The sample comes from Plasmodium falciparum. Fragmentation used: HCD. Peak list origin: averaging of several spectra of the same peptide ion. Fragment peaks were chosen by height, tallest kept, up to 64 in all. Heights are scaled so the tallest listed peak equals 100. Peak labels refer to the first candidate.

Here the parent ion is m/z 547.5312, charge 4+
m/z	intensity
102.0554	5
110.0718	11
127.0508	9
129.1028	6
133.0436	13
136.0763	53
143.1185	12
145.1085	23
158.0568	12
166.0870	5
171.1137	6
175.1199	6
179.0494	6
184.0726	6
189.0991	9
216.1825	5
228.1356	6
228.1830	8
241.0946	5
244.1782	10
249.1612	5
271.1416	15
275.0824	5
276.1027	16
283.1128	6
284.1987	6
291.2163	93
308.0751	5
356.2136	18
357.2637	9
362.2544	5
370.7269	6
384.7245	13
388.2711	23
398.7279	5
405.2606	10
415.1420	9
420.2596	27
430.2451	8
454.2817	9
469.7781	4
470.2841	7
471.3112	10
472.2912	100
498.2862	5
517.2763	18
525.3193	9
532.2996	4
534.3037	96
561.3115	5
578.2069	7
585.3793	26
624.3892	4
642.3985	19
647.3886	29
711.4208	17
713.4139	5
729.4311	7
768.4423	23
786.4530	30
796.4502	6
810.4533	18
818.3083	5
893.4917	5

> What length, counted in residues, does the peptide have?
Number of residues: 18.

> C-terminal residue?
Lysine, i.e. K.

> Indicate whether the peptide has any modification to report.
Yes. To be listed: an iTRAQ 4-plex tag on the N-terminus, carbamidomethylation on C12, oxidation on M13 and an iTRAQ 4-plex tag on K18.

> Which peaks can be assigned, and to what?
- 102.0554: imm. E
- 133.0436: imm. C(cam)
- 136.0763: imm. Y
- 143.1185: internal IG-CO
- 145.1085: whole tag
- 171.1137: internal IG
- 216.1825: a1
- 228.1356: internal IN
- 244.1782: b1
- 275.0824: internal GGC[+57.0215]
- 291.2163: y1
- 308.0751: internal C[+57.0215]M[+15.9949]
- 357.2637: b2
- 420.2596: y2
- 454.2817: b3-H2O
- 472.2912: b3
- 517.2763: y3-NH3
- 534.3037: y3
- 585.3793: b4
- 624.3892: b5-H2O
- 642.3985: b5
- 647.3886: y4
- 711.4208: b6-H2O
- 729.4311: b6
- 768.4423: b7-H2O
- 786.4530: b7
- 810.4533: y5
- 893.4917: y6-CH4SO

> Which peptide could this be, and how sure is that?
[+144.1021]-VLDIGSGLGGGC[+57.0215]M[+15.9949]YINEK[+144.1021] (0.99)